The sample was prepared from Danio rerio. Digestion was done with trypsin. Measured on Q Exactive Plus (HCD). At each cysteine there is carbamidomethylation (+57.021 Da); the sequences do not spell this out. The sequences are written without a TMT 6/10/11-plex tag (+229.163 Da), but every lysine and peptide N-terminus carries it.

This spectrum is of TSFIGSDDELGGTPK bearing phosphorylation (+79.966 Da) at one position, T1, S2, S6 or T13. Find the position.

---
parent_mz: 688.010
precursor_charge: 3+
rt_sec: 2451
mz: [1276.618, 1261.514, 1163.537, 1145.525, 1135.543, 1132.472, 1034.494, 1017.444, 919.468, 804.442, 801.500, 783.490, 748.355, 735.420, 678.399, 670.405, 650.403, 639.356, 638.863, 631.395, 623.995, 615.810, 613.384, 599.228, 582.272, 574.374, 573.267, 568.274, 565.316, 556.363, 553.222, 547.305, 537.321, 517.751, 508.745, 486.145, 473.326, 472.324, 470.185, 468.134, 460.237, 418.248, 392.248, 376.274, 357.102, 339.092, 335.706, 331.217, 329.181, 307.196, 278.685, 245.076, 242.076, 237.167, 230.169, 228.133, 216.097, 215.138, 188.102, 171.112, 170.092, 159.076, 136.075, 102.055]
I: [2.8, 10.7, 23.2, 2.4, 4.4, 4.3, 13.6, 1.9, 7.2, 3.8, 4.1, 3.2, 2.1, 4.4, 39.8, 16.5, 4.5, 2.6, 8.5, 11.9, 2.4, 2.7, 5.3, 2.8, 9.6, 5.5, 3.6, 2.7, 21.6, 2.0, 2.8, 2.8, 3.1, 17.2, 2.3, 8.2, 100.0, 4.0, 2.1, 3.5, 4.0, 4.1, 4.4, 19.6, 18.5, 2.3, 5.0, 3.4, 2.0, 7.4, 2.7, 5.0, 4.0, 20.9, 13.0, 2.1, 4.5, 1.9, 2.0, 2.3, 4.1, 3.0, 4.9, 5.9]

Compatible with b3 at 565.316, b4 at 678.399 and b5 at 735.420: S6. Not compatible: S2. Evidence: b3 at 565.316, b4 at 678.399 and b5 at 735.420. Fits S6. Does not fit T1. The observation of y3 at 574.374, y4 at 631.395 and b9 at 1261.514 is consistent with S6 and inconsistent with T13. The site of modification is S6; the peptide is TSFIGS(+79.97)DDELGGTPK.

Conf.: almost certain
Peak identities:
376.27 y1 +K
473.33 y2 +P
237.17 y2++
574.37 y3 +T
631.40 y4 +G
801.50 y6 +LG
331.22 b1 +T
418.25 b2 +S
565.32 b3 +F
678.40 b4 +I
735.42 b5 +G
1017.44 b7 +S(+79.97)D
1132.47 b8 +D
1261.51 b9 +E
556.36 y3-H2O
278.69 y3-H2O++
613.38 y4-H2O
307.20 y4-H2O++
670.41 y5-H2O
335.71 y5-H2O++
783.49 y6-H2O
392.25 y6-H2O++
547.31 b3-H2O
804.44 b6-H3PO4
919.47 b7-H3PO4
1034.49 b8-H3PO4
1163.54 b9-H3PO4
1276.62 b10-H3PO4
537.32 a3
650.40 a4
159.08 internal GT
171.11 internal IG
216.10 internal GGT
228.13 internal LGG
245.08 internal DE
329.18 internal LGGT
102.06 Imm-E
230.17 whole tag